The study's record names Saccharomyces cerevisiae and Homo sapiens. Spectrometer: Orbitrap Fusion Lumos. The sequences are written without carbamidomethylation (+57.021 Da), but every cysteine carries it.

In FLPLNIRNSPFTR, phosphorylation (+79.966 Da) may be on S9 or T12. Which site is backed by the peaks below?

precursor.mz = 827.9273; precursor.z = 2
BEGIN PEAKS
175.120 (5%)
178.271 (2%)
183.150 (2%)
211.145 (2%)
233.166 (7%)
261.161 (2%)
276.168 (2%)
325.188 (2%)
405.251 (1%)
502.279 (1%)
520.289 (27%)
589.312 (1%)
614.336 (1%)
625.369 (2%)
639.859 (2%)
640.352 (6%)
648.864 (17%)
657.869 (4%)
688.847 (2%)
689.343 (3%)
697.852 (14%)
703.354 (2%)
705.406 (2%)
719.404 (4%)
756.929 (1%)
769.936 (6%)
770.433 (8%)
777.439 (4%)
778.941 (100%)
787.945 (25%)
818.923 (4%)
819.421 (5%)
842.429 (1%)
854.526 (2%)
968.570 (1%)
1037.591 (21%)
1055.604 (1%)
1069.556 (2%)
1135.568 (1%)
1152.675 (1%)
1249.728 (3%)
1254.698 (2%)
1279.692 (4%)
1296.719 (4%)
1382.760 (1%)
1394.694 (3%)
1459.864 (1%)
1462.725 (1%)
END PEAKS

The site of modification is S9; the peptide is FLPLNIRNS[+79.9663]PFTR. Looking at y2 at 276.168, y4 at 520.289 and b9 at 1135.568, the match is with S9, not with T12.

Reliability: very strong, 99%
Marked peaks: 175.120 y1; 276.168 y2; 520.289 y4; 1394.694 y11; 697.852 y11(2+); 261.161 b2; 854.526 b7; 968.570 b8; 1135.568 b9; 502.279 y4-H2O; 589.312 y5-H3PO4; 703.354 y6-H3PO4; 1296.719 y11-H3PO4; 648.864 y11-H3PO4(2+); 688.847 y11-H2O(2+); 689.343 y11-NH3(2+); 705.406 y12-H3PO4(2+); 1037.591 b9-H3PO4; 1382.760 b12-H3PO4; 1462.725 b12-H2O; 233.166 a2; 778.941 precursor-H3PO4(2+); 818.923 precursor-H2O(2+); 819.421 precursor-NH3(2+); 183.150 LP-CO internal; 211.145 LP internal; 325.188 PLN internal